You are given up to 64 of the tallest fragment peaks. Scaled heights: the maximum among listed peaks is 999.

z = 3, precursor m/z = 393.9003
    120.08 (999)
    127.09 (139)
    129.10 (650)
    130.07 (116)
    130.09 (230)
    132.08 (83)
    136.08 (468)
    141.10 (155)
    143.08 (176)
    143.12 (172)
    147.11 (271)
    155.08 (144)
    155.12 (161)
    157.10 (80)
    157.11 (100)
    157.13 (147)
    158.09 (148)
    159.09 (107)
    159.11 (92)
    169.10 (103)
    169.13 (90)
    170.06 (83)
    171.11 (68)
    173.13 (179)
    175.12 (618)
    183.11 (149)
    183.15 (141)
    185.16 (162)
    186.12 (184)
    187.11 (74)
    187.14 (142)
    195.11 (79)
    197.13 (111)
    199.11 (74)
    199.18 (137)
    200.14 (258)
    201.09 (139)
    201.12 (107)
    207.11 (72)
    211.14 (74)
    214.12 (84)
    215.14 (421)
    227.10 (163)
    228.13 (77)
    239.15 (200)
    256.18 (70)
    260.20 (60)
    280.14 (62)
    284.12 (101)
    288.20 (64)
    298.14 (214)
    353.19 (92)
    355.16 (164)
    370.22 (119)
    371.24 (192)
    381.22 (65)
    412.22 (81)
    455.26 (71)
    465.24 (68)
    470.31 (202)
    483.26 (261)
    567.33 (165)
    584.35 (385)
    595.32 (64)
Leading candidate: KGPEALNVRPV - very high, 99%
PTMs: none
Calculated monoisotopic mass: 1178.6772 Da
Mass error: +1.6 ppm
Explained intensity: 21%
Observed mass: 1178.679 Da
Peaks accounted for:
m/z 215.14: y(2) +PV
m/z 371.24: y(3) +R
m/z 470.31: y(4) +V
m/z 584.35: y(5) +N
m/z 186.12: b(2) +KG
m/z 412.22: b(4) +PE
m/z 483.26: b(5) +A
m/z 197.13: y(2)-H2O
m/z 567.33: y(5)-NH3
m/z 169.10: b(2)-NH3
m/z 465.24: b(5)-H2O
m/z 455.26: a(5)

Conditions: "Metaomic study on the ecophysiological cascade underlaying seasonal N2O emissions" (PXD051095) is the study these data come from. The sample: organism: wastewater treatment plant microbial community; extract: total protein, tryptic peptides. Digestion protease: trypsin. Fragmentation: HCD; instrument: Q Exactive Plus.